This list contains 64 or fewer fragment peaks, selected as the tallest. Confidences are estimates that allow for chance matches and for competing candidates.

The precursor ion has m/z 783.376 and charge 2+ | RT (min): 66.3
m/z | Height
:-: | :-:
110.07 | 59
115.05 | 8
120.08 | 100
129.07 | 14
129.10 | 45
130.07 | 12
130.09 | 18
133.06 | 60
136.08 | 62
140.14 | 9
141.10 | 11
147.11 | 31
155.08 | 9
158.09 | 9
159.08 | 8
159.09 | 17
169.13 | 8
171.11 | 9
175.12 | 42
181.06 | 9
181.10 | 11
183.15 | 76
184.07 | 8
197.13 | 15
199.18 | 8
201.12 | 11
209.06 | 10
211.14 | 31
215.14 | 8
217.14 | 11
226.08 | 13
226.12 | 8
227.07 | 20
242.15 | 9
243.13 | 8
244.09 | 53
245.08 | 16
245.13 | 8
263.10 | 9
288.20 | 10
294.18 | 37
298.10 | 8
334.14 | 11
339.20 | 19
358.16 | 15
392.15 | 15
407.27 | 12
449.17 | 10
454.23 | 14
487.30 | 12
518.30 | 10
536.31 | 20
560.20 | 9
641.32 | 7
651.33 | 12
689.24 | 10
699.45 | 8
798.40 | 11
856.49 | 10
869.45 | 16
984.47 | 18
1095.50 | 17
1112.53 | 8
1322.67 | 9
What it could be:
* DQPLQDAFDELFK [very strong, 99%]
Modifications: none
Chemical formula: C71H104N16O24
Calculated monoisotopic mass: 1564.7409 Da
Bonds covered: 10 of 12
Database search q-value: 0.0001
Protein match: Gamma-parvin (Parvg, Q9ERD8)
Position in protein: 191-203
Measured neutral mass: 1564.737 Da
Order not fixed by the main ion series: D1-Q2, P3-L4
Assigned peaks:
ion	m/z
y1	147.11
y2	294.18
y3	407.27
y4	536.31
y5	651.33
y6	798.40
y7	869.45
y8	984.47
y9	1112.53
y11	1322.67
b2	244.09
b4	454.23
y1-H2O	129.10
y1-NH3	130.09
y4-H2O	518.30
y9-NH3	1095.50
b2-H2O	226.08
b2-NH3	227.07
DAF internal	334.14
QPL internal	339.20
DEL internal	358.16
FDE internal	392.15
DAFD internal	449.17
F immonium	120.08

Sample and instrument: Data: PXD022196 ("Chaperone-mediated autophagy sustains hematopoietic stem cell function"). The analysed material came from Mus musculus. Sample conditions: material: LSK cells (Lin- Sca-1+ c-Kit+ hematopoietic stem and progenitor cells); method: GeLC-MS/MS, Q Exactive HF, positive ion mode; fraction: gel band 04. Enzyme used for proteolysis: trypsin.